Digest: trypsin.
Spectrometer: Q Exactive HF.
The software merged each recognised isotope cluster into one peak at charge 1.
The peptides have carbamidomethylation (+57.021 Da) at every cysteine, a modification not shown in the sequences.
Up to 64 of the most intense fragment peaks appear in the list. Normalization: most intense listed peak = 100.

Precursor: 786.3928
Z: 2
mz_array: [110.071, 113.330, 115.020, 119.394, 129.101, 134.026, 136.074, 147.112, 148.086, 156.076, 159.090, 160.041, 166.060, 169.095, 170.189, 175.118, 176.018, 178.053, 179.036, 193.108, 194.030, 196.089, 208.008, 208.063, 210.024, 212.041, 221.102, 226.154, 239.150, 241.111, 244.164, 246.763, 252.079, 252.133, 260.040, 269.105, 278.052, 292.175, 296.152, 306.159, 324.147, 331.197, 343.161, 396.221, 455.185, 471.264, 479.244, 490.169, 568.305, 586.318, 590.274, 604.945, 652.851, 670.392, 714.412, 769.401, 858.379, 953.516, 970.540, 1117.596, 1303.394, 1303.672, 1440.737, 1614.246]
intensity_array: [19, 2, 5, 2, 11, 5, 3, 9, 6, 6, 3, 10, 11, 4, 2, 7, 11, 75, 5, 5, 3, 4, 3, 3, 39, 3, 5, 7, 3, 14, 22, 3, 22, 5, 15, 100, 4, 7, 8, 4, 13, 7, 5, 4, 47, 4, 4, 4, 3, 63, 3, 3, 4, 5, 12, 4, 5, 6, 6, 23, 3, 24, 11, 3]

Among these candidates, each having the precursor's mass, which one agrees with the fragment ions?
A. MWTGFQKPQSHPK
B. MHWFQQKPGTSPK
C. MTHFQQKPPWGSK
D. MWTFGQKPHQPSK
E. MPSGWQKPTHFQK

It is B, MHWFQQKPGTSPK. Ion matches (b and y): 3 for A, 12 for B, 2 for C, 3 for D and 2 for E.

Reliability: confident, 99%
Annotation:
110.071 Imm-H
129.101 y1-H2O
147.112 y1
159.090 Imm-W
226.154 y2-H2O
241.111 a2
244.164 y2
269.105 b2
296.152 int(HW-CO)
324.147 int(HW)
331.197 y3
343.161 int(PGTS)
455.185 b3
568.305 y6-H2O
586.318 y6
590.274 int(WFQQ)
714.412 y7
858.379 b6
970.540 y9
1117.596 y10
1303.672 y11
1440.737 y12